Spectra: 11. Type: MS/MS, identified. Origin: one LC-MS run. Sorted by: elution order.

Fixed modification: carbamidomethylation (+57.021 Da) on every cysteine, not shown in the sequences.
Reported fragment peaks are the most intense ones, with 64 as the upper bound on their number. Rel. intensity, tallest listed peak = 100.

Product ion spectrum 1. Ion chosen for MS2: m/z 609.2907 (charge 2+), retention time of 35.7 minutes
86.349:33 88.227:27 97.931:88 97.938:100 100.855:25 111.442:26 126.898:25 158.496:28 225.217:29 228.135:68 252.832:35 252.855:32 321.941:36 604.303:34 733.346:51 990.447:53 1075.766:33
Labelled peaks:
y5: 604.303
y6: 733.346
y8: 990.447
b2: 228.135
Best hit: VQEQEAETQR (confidence 90%)
Calculated mass: 1216.5684 Da
Bonds covered: 3 of 9
Residues whose order the peaks leave open: V1-Q2, E3-Q4, A6-R10

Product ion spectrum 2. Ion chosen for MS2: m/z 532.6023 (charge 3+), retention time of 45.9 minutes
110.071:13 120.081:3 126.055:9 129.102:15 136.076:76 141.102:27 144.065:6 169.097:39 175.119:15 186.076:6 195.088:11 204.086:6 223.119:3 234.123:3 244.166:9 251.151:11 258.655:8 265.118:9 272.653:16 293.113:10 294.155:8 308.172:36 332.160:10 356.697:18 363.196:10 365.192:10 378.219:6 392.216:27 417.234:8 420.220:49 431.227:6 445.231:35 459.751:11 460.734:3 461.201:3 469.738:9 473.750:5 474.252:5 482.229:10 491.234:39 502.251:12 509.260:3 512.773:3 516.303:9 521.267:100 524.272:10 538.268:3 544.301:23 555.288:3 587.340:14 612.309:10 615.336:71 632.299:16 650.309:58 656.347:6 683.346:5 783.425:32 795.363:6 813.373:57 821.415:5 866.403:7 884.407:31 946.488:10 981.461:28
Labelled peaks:
y1: 175.119
y3: 363.196
y4: 420.220
y5: 521.267
y6: 650.309
y7: 813.373
y8: 884.407
y9: 981.461
y9^2: 491.234
b2: 251.151
b3: 308.172
b4: 445.231
b4^2: 223.119
b5: 544.301
b5^2: 272.653
b6: 615.336
b7^2: 356.697
b8: 783.425
b8^2: 392.216
b9: 946.488
b9^2: 473.750
b10^2: 538.268
y6-H2O: 632.299
y7-H2O: 795.363
y8-H2O: 866.403
y9-H2O^2: 482.229
a4: 417.234
a5: 516.303
a6: 587.340
internal-AP-CO: 141.102
internal-AP: 169.097
internal-HG: 195.088
internal-YE-CO: 265.118
internal-YE: 293.113
internal-GHV: 294.155
internal-PAY: 332.160
internal-GHVA: 365.192
internal-PAYE: 461.201
immonium H: 110.071
immonium Y: 136.076
b9^2 iso1: 474.252
Best hit: LHGHVAPAYETGSTR (confidence 99%)
Calculated mass: 1594.7852 Da
Bonds covered: 12 of 14
Residues whose order the peaks leave open: L1-H2, S13-T14

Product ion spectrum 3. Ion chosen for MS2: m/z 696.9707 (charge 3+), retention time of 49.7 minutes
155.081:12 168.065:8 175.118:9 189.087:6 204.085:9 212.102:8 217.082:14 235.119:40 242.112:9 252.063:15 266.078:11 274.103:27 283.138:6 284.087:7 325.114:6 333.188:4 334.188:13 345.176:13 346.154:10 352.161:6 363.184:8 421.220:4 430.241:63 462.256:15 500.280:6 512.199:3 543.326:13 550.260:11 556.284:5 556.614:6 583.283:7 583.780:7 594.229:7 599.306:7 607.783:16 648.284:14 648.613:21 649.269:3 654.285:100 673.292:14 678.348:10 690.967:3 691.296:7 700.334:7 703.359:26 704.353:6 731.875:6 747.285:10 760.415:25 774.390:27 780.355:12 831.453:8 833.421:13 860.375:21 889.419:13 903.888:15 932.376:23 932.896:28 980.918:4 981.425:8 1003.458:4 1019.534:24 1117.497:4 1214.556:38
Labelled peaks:
y1: 175.118
y3: 333.188
y4: 430.241
y5: 543.326
y6: 703.359
y7: 774.390
y8: 889.419
y9: 1003.458
y10: 1117.497
y11: 1214.556
y11^2: 607.783
y13^2: 700.334
y14^2: 780.355
y15^2: 860.375
y16^2: 903.888
y18^2: 980.918
y18^3: 654.285
y19^3: 673.292
b4: 283.138
y10-H2O^2: 550.260
b5-H2O: 352.161
b6-H2O: 512.199
precursor-H2O^3: 690.967
precursor-NH3^3: 691.296
internal-GPG: 212.102
internal-PGS: 242.112
internal-CGK: 346.154
y18^2 iso1: 981.425
Best hit: AGPGSCCGKPNNDACLPGTR (confidence 99%)
Calculated mass: 2087.8935 Da
Bonds covered: 16 of 19
Residues whose order the peaks leave open: P3-G4, G8-K9, G18-T19

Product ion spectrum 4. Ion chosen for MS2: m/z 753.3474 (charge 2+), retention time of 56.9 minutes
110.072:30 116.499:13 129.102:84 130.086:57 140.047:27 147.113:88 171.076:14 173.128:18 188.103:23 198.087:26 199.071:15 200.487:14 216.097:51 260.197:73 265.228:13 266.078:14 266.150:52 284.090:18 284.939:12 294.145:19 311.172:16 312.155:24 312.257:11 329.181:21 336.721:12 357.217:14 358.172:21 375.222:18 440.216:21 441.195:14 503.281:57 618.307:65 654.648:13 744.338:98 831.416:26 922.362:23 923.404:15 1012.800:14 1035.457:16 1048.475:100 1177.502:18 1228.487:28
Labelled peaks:
y1: 147.113
y2: 260.197
y3: 375.222
y4: 503.281
y5: 618.307
y7: 831.416
y9: 1048.475
y10: 1177.502
b2: 216.097
b3: 329.181
y1-H2O: 129.102
y1-NH3: 130.086
y3-H2O: 357.217
b2-H2O: 198.087
b2-NH3: 199.071
b3-H2O: 311.172
b3-NH3: 312.155
b4-H2O: 440.216
b4-NH3: 441.195
b11-H2O: 1228.487
a2: 188.103
precursor-H2O^2: 744.338
Best hit: QSLEGCNVDQDIK (confidence 99%)
Calculated mass: 1504.6828 Da
Bonds covered: 9 of 12
Residues whose order the peaks leave open: Q1-S2, G5-C6, N7-V8

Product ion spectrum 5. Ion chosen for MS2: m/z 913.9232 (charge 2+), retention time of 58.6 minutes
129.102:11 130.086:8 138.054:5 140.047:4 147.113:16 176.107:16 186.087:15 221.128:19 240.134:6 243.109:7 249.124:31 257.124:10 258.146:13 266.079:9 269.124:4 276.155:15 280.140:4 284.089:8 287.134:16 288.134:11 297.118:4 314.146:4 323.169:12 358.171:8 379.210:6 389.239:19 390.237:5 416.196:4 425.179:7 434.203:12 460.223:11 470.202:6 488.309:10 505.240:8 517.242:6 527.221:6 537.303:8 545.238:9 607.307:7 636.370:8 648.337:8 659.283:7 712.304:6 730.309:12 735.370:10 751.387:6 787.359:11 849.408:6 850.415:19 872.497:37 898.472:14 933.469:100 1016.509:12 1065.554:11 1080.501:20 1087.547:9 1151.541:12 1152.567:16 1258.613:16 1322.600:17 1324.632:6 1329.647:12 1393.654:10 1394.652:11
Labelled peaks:
y1: 147.113
y2: 276.155
y3: 389.239
y4: 488.309
y5: 648.337
y6: 735.370
y8: 933.469
y9: 1080.501
y10: 1151.541
y12: 1322.600
y13: 1393.654
b2: 249.124
b4: 434.203
b5: 505.240
y1-H2O: 129.102
y1-NH3: 130.086
y2-H2O: 258.146
y9-CH4SO: 1016.509
y10-CH4SO: 1087.547
y12-CH4SO: 1258.613
y13-CH4SO: 1329.647
b3-H2O: 288.134
b4-H2O: 416.196
b6-NH3: 545.238
b7-NH3: 659.283
b8-NH3: 730.309
a2: 221.128
internal-GQ: 186.087
internal-AGN: 243.109
internal-GQA: 257.124
internal-TGQ-H2O: 269.124
internal-TGQ: 287.134
internal-GQAG: 314.146
internal-TGQA: 358.171
internal-SCVL: 460.223
y13 iso1: 1394.652
Best hit: FTGQAGNAM[Oxidation]PTSCVLEK (confidence 99%)
Calculated mass: 1825.8339 Da
Bonds covered: 12 of 16
Residues whose order the peaks leave open: F1-T2, G3-Q4, G6-N7, P10-T11

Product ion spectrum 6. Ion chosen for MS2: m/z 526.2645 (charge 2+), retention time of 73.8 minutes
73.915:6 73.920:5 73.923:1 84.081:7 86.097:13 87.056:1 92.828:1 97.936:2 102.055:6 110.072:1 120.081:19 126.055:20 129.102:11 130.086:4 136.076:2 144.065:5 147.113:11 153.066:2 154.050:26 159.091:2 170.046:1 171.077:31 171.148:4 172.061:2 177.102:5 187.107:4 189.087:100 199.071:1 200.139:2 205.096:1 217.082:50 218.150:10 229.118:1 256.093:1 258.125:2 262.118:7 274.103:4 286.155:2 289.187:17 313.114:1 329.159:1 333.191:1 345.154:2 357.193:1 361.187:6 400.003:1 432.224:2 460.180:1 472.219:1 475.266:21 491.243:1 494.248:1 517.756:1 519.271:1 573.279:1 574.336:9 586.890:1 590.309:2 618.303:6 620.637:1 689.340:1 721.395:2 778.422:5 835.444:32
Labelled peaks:
y1: 147.113
y2: 218.150
y3: 289.187
y4: 475.266
y5: 574.336
y6: 721.395
y7: 778.422
y8: 835.444
b2: 217.082
b3: 274.103
y1-H2O: 129.102
y1-NH3: 130.086
y2-H2O: 200.139
b2-H2O: 199.071
b3-H2O: 256.093
b4-H2O: 313.114
b5-H2O: 460.180
a2: 189.087
precursor-NH3^2: 517.756
internal-GF-CO: 177.102
internal-GF: 205.096
internal-WA: 258.125
internal-GGF: 262.118
internal-VW: 286.155
internal-WAA: 329.159
internal-VWA: 357.193
internal-GGFV: 361.187
immonium K-NH3: 84.081
immonium E: 102.055
immonium F: 120.081
immonium W: 159.091
Best hit: SEGGFVWAAK (confidence 99%)
Calculated mass: 1050.5134 Da
Bonds covered: 8 of 9
Residues whose order the peaks leave open: S1-E2

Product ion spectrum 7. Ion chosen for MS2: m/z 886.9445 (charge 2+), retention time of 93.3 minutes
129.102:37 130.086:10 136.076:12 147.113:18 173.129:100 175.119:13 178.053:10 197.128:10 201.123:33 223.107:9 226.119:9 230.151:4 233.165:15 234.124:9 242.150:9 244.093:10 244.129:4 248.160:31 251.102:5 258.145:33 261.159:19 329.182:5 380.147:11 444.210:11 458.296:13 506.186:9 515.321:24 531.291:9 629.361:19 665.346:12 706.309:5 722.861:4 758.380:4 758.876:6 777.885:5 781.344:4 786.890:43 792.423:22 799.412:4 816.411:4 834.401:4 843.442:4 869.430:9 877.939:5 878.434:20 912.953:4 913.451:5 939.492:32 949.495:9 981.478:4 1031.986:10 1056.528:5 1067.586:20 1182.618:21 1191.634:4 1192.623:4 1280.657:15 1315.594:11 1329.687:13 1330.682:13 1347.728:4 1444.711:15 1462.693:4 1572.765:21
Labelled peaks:
y1: 147.113
y2: 248.160
y4: 458.296
y5: 515.321
y6: 629.361
y7: 792.423
y8: 939.492
y9: 1067.586
y10: 1182.618
y11: 1329.687
y11^2: 665.346
y12: 1444.711
y12^2: 722.861
y13^2: 758.380
y14: 1572.765
y14^2: 786.890
b2: 201.123
b3: 258.145
b4: 329.182
b5: 444.210
b7: 706.309
b8: 834.401
b9: 981.478
b12: 1315.594
y1-H2O: 129.102
y1-NH3: 130.086
y14-H2O^2: 777.885
a2: 173.129
a3: 230.151
precursor-H2O^2: 877.939
precursor-NH3^2: 878.434
internal-IGA: 242.150
internal-GAD: 244.093
internal-DK: 244.129
immonium Y: 136.076
y13^2 iso1: 758.876
y11 iso1: 1330.682
Best hit: SIGADFDKFYNGPLTK (confidence 99%)
Calculated mass: 1771.8781 Da
Bonds covered: 13 of 15
Residues whose order the peaks leave open: S1-I2, P13-L14

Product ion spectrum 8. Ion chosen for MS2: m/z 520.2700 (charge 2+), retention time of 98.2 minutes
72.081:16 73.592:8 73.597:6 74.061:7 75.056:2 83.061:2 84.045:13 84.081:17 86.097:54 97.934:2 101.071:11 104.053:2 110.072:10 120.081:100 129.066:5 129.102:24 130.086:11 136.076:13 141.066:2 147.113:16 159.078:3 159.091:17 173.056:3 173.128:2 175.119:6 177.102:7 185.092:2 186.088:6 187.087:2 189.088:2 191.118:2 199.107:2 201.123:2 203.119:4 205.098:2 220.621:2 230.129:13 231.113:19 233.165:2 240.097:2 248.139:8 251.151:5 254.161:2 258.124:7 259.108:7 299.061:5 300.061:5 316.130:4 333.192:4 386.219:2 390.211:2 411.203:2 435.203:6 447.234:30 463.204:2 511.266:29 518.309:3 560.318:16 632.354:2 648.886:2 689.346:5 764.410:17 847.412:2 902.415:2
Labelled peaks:
y1: 147.113
y2: 333.192
y3: 390.211
y4: 447.234
y5: 560.318
y7: 764.410
y1-H2O: 129.102
y1-NH3: 130.086
b2-H2O: 258.124
b2-NH3: 259.108
b3-NH3: 316.130
b7-H2O: 689.346
a1: 101.071
a2: 248.139
precursor-H2O^2: 511.266
internal-FG-CO: 177.102
internal-FG: 205.098
immonium Q-NH3: 84.045
immonium K-NH3: 84.081
immonium L/I: 86.097
immonium F: 120.081
immonium W: 159.091
Best hit: QFGFIGGWK (confidence 99%)
Calculated mass: 1038.5287 Da
Bonds covered: 6 of 8
Residues whose order the peaks leave open: Q1-F2, G3-F4

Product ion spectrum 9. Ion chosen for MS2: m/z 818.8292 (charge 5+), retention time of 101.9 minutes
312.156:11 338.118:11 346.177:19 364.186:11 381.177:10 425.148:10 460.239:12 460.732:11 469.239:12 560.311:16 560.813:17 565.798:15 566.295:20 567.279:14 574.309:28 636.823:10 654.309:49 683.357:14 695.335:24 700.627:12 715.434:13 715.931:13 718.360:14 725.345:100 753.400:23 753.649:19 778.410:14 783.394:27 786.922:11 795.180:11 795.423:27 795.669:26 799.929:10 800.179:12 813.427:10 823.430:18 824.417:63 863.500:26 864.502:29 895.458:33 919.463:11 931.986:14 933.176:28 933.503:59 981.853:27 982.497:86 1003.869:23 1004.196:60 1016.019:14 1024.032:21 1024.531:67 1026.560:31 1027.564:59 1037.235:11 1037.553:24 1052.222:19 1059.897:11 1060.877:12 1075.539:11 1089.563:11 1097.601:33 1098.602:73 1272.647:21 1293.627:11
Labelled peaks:
y5: 567.279
y6: 654.309
y7: 725.345
y8: 824.417
y9: 895.458
y10: 982.497
y13: 1293.627
y15^2: 753.400
y28^3: 981.853
b5: 566.295
b6: 695.335
b7: 823.430
b8^2: 469.239
b10^2: 574.309
b15^2: 786.922
b25^3: 933.176
b27^3: 1003.869
b30^3: 1089.563
b8-H2O: 919.463
b8-H2O^2: 460.239
b8-NH3^2: 460.732
b10-NH3^2: 565.798
b15-NH3^2: 778.410
b19-H2O^2: 1027.564
internal-PDV: 312.156
b25^3 iso1: 933.503
b27^3 iso1: 1004.196
Best hit: HVETVEKNPLPSAAVLKEEMRPEVLPDVSAVASFDASK (confidence 90%)
Calculated mass: 4089.1092 Da
Bonds covered: 15 of 37
Residues whose order the peaks leave open: H1-V5, P9-L10, P11-V15, L16-E23, V24-L25, P26-D27, F34-K38

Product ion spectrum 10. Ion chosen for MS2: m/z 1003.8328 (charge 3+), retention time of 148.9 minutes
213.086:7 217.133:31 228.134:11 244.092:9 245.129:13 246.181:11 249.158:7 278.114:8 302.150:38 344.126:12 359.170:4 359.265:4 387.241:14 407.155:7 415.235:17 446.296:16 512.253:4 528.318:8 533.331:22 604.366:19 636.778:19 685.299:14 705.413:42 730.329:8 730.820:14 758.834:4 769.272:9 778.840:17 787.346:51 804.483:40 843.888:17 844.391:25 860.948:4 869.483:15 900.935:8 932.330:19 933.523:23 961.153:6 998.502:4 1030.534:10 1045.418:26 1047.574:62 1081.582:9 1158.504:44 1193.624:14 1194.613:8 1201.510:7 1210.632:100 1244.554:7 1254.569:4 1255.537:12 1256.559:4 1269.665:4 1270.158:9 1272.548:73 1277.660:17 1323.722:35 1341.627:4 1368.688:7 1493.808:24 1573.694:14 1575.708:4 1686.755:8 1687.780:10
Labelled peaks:
y2: 246.181
y3: 359.265
y4: 446.296
y5: 533.331
y6: 604.366
y7: 705.413
y8: 804.483
y9: 933.523
y10: 1047.574
y11: 1210.632
y12: 1323.722
y14: 1493.808
y16^2: 869.483
b7: 769.272
b8: 932.330
b9: 1045.418
b10: 1158.504
b11: 1272.548
b11^2: 636.778
b12^2: 685.299
b13^2: 758.834
b14: 1573.694
b14^2: 787.346
b15: 1686.755
b15^2: 843.888
y10-NH3: 1030.534
y16-NH3^2: 860.948
b11-NH3: 1255.537
b14-NH3^2: 778.840
a3: 245.129
a11: 1244.554
internal-LN: 228.134
internal-NE: 244.092
internal-YN: 278.114
internal-PFG: 302.150
internal-NPF: 359.170
internal-YNE: 407.155
internal-PFGL: 415.235
internal-PFGLL: 528.318
b15^2 iso1: 844.391
Best hit: ASNDEDHYLLNPFGLLYNEVTASSLVK (confidence 99%)
Calculated mass: 3008.4767 Da
Bonds covered: 19 of 26
Residues whose order the peaks leave open: A1-H7, V26-K27

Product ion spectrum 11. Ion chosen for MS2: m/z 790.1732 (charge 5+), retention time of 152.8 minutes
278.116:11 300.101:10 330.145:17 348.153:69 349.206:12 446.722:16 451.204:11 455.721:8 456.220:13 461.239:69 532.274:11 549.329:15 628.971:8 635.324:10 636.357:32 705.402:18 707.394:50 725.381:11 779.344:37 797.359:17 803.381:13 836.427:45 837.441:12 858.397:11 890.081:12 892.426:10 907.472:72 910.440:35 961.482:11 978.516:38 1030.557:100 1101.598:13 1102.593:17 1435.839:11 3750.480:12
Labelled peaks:
y3: 349.206
y5: 549.329
y6: 636.357
y7: 707.394
y8: 836.427
y9: 907.472
y10: 978.516
b7: 797.359
b8: 910.440
b8^2: 455.721
y10-NH3: 961.482
b7-H2O: 779.344
b8-H2O: 892.426
b8-H2O^2: 446.722
internal-YN: 278.116
Best hit: GHVTWDTLMAANLGYMVALMYNQNNCAAEASTVTTK (confidence 90%)
Calculated mass: 3945.8158 Da
Bonds covered: 9 of 35
Residues whose order the peaks leave open: G1-T7, M9-C26, T32-V33, T34-K36

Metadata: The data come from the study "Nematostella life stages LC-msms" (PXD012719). The sample analysed here came from Nematostella vectensis. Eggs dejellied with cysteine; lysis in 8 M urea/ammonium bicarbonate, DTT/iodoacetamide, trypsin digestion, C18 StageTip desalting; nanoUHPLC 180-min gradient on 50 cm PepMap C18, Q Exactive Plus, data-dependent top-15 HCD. Enzymatic digestion was performed using trypsin. Peptides were fragmented with HCD.